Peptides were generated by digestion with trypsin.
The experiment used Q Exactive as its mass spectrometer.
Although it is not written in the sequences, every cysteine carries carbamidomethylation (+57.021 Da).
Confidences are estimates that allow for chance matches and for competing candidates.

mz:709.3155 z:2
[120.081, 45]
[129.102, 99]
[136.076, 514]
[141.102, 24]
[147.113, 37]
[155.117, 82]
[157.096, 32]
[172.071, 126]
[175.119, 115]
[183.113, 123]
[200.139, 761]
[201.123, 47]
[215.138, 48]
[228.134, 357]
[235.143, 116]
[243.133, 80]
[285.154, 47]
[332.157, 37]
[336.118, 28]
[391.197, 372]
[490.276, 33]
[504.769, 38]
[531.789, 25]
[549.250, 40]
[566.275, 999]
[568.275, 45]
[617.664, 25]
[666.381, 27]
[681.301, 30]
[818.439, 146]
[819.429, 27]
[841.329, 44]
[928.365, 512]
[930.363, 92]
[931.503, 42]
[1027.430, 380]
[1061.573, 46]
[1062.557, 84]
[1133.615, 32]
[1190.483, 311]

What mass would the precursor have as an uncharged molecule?
Taking the proton mass 1.00728 off the m/z and then multiplying by 2 gives 1416.616 Da.

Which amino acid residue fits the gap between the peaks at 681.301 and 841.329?
The spacing of 160.028 matches cysteine (C) with carbamidomethylation, whose residue mass is 160.031.

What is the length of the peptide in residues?
Residue count: 11.

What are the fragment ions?
136.08 imm(Y)
175.12 y1
200.14 a2
228.13 b2
391.20 b3
549.25 y4-NH3
566.28 y4
681.30 y5
841.33 y6
928.37 y7
1027.43 y8

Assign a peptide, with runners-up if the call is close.
1) NLYVSCDPYMR: 99%

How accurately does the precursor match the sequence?
The expected m/z is 709.3156, making the error -0.1 ppm.